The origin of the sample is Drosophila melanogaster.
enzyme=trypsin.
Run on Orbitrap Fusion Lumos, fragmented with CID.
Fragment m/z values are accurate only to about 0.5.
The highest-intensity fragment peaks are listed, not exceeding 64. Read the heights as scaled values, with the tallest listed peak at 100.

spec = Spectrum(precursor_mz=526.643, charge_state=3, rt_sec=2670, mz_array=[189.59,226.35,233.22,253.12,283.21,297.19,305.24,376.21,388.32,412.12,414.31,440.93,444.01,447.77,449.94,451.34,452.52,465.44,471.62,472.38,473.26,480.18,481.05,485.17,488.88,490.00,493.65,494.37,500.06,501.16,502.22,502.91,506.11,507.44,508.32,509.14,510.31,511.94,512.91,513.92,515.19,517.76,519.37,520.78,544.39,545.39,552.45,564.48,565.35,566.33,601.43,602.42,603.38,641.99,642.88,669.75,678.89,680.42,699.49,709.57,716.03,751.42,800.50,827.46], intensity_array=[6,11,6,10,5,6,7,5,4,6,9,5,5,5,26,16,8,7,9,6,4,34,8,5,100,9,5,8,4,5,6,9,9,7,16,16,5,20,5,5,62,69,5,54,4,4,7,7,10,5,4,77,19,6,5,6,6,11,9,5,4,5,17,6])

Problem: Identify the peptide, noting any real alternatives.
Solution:
  (+304.21)-TPVPQADNK(+304.21) (99%)

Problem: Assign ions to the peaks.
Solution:
  451.34 y1
  226.35 y1++
  565.35 y2
  680.42 y3
  751.42 y4
  376.21 y4++
  488.88 y6++
  602.42 b3
  699.49 b4
  827.46 b5
  414.31 b5++
  449.94 b6++
  520.78 prec-H2O+++
  603.38 b3 M+1

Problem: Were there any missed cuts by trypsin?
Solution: None were missed.